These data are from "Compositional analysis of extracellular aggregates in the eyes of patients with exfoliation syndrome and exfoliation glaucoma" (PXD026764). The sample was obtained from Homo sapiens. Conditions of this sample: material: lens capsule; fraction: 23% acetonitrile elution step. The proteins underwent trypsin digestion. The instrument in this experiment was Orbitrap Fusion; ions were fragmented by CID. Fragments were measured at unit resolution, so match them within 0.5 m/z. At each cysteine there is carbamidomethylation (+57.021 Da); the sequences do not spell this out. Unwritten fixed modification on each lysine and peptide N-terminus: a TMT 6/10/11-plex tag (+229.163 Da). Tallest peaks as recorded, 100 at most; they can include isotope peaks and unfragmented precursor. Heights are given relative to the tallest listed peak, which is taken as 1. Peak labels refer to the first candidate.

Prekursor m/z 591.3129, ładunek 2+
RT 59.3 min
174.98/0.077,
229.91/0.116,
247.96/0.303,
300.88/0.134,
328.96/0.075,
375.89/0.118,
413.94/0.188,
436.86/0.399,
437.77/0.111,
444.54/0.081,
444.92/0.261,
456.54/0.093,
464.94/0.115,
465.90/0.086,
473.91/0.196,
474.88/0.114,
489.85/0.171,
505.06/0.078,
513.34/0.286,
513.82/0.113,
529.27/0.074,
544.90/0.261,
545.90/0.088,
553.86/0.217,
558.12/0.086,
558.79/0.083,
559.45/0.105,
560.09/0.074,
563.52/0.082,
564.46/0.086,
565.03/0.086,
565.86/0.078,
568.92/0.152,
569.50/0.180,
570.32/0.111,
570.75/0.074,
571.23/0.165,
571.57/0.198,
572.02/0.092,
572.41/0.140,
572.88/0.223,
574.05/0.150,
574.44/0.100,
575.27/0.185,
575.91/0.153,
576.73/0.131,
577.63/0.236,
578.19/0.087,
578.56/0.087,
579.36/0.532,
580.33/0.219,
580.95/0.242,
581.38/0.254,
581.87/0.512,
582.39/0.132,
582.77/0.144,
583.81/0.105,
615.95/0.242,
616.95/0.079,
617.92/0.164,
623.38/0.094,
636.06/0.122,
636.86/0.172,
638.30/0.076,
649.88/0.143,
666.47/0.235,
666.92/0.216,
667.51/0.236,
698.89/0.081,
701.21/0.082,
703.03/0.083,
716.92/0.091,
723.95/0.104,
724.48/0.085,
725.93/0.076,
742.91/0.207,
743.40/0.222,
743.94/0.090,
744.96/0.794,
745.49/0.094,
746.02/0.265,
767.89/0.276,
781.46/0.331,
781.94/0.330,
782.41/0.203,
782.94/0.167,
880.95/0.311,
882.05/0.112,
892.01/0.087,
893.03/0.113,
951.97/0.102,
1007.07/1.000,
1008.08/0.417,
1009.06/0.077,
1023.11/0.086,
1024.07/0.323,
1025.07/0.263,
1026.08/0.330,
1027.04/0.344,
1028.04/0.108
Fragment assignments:
174.98: y(1)
300.88: b(1)
413.94: b(2)
436.86: y(3)
437.77: y(3) isotope
544.90: b(3)
545.90: b(3) isotope
581.87: precursor-H2O^2
615.95: b(4)
616.95: b(4) isotope
636.86: y(5)
744.96: b(5)
767.89: y(6)
880.95: y(7)
882.05: y(7) isotope
892.01: b(6)
1007.07: b(7)
1008.08: b(7) isotope
Sequence: ALMAEFN[Deamidated]R
Confidence: strong
Formula: C49[13C]4H85N12[15N]O15S
Matched intensity: 29%
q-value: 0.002
From protein: Sialate:O-sulfotransferase 2 (WSCD2, Q2TBF2)
Location: 424-431
Protein's organism: Homo sapiens
Precursor neutral mass: 1180.611 Da